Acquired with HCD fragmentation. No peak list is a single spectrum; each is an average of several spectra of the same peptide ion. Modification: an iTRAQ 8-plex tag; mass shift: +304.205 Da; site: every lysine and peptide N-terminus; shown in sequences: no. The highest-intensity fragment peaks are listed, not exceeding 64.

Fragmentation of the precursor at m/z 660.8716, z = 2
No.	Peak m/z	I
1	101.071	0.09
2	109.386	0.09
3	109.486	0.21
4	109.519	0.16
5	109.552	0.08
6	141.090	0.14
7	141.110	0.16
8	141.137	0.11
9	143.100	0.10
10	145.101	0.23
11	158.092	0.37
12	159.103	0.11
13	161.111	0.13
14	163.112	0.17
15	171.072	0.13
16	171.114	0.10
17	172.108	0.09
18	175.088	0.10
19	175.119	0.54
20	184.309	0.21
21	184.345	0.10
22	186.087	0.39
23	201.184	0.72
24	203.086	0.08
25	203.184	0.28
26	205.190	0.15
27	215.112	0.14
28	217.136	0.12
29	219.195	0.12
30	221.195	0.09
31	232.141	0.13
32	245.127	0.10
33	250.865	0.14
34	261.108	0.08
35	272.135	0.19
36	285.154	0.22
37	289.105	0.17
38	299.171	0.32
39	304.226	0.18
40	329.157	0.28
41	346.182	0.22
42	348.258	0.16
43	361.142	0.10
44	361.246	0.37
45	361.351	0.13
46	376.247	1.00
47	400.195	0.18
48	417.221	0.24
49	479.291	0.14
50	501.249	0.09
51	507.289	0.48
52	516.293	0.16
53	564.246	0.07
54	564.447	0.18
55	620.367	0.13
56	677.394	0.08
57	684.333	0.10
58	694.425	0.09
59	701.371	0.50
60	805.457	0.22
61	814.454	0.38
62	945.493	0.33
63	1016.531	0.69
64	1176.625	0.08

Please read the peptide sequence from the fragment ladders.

The neutral mass of the precursor (m/z 660.8716, 2+) is 1319.729 Da.

From a start of water plus a proton (19.018), the y ions read from the C-terminal end:
y1 175.119: +156.101 = R
y2 232.141: +57.022 = G
y ion 346.182: +114.041 = perhaps N, or G + G
y ion 417.221: +71.039 = A
y ion 516.293: +99.072 = V
y ion 701.371: +185.078 = possibly A + N, or G + Q (order not shown)
y ion 814.454: +113.083 = L/I
y ion 945.493: +131.039 = M
From: last y ion; to: whole peptide (MH+); difference: 375.24 = A with the terminal +304.21

With a proton (1.007) as the starting point, the b ladder from the N-terminus reads:
b1 376.247: +375.240 = A with the terminal +304.21
b2 507.289: +131.042 = M
b3 620.367: +113.078 = L/I
b4 677.394: +57.027 = G
b5 805.457: +128.063 = Q

Result: AMLGQVA<114.041>GR, incomplete where a mass is shown. L stands for leucine or isoleucine, which have the same mass.

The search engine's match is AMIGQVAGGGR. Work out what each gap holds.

- GG: calculated 114.043, observed 114.041
The whole peptide comes to 1319.729 Da, against 1319.729 measured.

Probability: 99%
Explained peaks: Imm-Q (101.071) | y1-NH3 (158.092) | internal IG (171.114) | y1 (175.119) | internal GQ (186.087) | y2-NH3 (215.112) | y2 (232.141) | y3-NH3 (272.135) | internal GQV (285.154) | internal IGQ (299.171) | y4-NH3 (329.157) | y4 (346.182) | a1 (348.258) | b1 (376.247) | y5-NH3 (400.195) | y5 (417.221) | a2 (479.291) | b2 (507.289) | y6 (516.293) | b3 (620.367) | b4 (677.394) | y8-NH3 (684.333) | y8 (701.371) | b5 (805.457) | y9 (814.454) | y10 (945.493)